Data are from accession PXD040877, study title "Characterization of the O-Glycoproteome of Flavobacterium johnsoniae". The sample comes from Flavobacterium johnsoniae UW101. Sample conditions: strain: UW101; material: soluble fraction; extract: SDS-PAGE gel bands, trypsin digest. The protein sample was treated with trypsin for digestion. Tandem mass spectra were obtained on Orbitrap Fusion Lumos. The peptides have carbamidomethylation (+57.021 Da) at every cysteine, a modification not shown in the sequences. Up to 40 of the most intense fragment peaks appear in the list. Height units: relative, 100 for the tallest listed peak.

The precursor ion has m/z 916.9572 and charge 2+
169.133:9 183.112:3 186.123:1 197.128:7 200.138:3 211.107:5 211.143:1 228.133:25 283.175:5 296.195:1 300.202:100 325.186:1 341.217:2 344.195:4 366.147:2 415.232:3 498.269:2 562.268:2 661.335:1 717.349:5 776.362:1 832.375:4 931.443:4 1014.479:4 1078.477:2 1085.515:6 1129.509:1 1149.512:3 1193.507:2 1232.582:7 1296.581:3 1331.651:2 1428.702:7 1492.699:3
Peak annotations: y2 (300.202) | y3 (415.232) | y6 (717.349) | y7 (832.375) | y8 (931.443) | y9 (1078.477) | y10 (1149.512) | y11 (1296.581) | y13 (1492.699) | b2 (228.133) | b3 (341.217) | b12 (1331.651) | y1-NH3 (186.123) | y2-NH3 (283.175) | y9-CH4SO (1014.479) | y10-CH4SO (1085.515) | y11-CH4SO (1232.582) | y13-CH4SO (1428.702) | b2-NH3 (211.107) | a2 (200.138) | int. PV-CO (169.133) | int. PV (197.128) | int. IP (211.143) | int. NIP (325.186) | int. PVF (344.195) | int. FAM[+15.9949] (366.147) | int. PVFAM[+15.9949] (562.268) | int. PVFAM[+15.9949]V (661.335)
Best hit: LNIPVFAM[+15.9949]VDTNSDPR[+28.0313]
How sure: probable, 90%
Chemical formula: C80H129N21O26S
Monoisotopic mass: 1831.9138 Da
Intensity explained: 96%
Cleavages seen: 11 of 15
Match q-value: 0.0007
Protein's organism: Flavobacterium johnsoniae
Measured neutral mass: 1831.900 Da
Residues the ladder does not order: L1-N2, P4-V5, T11-N12, P15-R16